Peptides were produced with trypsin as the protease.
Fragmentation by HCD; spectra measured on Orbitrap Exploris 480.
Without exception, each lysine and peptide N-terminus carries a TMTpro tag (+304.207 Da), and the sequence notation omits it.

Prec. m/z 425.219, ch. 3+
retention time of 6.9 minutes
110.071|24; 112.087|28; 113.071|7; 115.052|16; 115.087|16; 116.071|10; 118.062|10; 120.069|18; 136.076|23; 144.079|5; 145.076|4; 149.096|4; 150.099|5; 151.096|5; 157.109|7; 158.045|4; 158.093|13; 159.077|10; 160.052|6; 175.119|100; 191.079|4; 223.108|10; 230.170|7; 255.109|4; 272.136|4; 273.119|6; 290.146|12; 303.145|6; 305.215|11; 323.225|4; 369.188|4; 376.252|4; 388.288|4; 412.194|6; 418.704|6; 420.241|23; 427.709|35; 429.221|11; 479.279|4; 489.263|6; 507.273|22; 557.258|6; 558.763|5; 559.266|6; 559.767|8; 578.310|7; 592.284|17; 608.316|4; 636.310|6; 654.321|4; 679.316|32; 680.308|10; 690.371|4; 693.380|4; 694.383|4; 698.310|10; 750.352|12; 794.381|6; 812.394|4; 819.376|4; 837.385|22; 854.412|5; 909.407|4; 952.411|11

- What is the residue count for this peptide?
  The peptide is 8 residues long.

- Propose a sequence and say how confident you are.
  DSASYRDR 99%

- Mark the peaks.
  - imm R-NH3, 112.09
- imm Y, 136.08
- y1-H2O, 157.11
- y1-NH3, 158.09
- int(SA), 159.08
- y1, 175.12
- y2-H2O, 272.14
- y2-NH3, 273.12
- y2, 290.15
- tag ion, 305.22
- y7-H2O 2+, 418.70
- b1, 420.24
- y7 2+, 427.71
- y3-NH3, 429.22
- a2, 479.28
- b2-H2O, 489.26
- b2, 507.27
- b3, 578.31
- y4-NH3, 592.28
- y5-NH3, 679.32
- y6-NH3, 750.35
- y7-NH3, 837.39
- y7, 854.41